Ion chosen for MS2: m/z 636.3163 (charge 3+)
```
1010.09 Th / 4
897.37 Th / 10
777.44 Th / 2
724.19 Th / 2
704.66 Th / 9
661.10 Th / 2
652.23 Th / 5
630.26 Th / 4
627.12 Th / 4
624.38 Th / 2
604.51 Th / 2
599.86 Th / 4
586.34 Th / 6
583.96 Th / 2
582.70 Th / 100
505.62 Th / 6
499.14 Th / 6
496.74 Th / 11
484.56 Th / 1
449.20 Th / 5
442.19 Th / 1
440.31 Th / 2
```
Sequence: [TMT6plex]-GSGC[Carbamidomethyl]SC[Carbamidomethyl]TAPTLSGPVAR
P(correct): 0.90
Precursor mass error: +1.6 ppm | Backbone bonds with an ion: 4 of 16 | Protein: Brefeldin A-inhibited guanine nucleotide-exchange protein 3 (Arfgef3, Q3UGY8) | Organism: Mus musculus | Measured neutral mass: 1905.927 Da | Order not shown by the fragments: G1-A8, P9-L11, P14-R17
Interpreted peaks: y4 at 442.19, y9++ at 449.20, b8-H2O++ at 496.74, y5 at 499.14, b8++ at 505.62, y6 at 586.34, p-H2O+++ at 630.26, b11-H2O++ at 652.23, b12++ at 704.66, y9 at 897.37

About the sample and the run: Source species: Mus musculus. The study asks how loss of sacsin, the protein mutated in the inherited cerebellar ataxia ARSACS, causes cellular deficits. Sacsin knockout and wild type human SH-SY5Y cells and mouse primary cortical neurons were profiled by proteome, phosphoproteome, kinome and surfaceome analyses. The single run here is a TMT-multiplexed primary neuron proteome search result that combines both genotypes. Proteolysis: trypsin. MS/MS fragmentation: CID. Expect fragment mass errors of up to 0.5 m/z.